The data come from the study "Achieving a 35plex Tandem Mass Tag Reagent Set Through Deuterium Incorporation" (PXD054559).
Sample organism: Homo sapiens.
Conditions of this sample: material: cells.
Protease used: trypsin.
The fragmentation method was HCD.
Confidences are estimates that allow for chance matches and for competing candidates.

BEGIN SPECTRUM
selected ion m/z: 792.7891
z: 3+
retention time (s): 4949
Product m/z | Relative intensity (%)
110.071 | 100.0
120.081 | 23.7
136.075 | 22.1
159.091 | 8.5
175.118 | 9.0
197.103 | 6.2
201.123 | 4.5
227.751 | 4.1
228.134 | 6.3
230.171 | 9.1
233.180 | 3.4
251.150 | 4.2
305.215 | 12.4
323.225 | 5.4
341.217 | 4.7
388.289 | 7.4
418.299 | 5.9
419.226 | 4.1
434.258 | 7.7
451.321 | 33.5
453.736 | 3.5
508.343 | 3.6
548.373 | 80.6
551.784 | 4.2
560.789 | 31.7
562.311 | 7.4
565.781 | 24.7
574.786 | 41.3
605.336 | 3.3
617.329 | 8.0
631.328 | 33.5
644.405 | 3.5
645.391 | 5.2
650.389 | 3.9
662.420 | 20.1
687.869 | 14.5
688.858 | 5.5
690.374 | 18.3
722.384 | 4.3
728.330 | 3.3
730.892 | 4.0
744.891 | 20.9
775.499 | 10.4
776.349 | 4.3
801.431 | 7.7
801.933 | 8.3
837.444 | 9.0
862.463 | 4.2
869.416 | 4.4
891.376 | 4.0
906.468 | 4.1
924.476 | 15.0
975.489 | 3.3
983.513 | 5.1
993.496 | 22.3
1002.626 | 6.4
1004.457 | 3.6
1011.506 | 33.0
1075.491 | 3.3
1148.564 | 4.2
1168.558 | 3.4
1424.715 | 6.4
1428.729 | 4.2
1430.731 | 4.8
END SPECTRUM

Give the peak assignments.
m/z 451.32: y1
m/z 548.37: y2
m/z 662.42: y3
m/z 775.50: y4
m/z 1002.63: y6
m/z 434.26: b1
m/z 562.31: b3
m/z 690.37: b4
m/z 837.44: b5
m/z 924.48: b6
m/z 1011.51: b7
m/z 1148.56: b8
m/z 574.79: b8^2
m/z 631.33: b9^2
m/z 687.87: b10^2
m/z 744.89: b11^2
m/z 801.43: b12^2
m/z 644.41: y3-18
m/z 645.39: y3-17
m/z 906.47: b6-18
m/z 993.50: b7-18
m/z 565.78: b8-18^2
m/z 983.51: a7
m/z 228.13: internal IN
m/z 251.15: internal HL
m/z 341.22: internal LIN
m/z 110.07: imm H
m/z 120.08: imm F
m/z 305.22: intact tag
m/z 801.93: b12^2 iso1

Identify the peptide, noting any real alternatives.
(tmtpro)-EGAQFSSHLINLLNPK(tmtpro) - 99%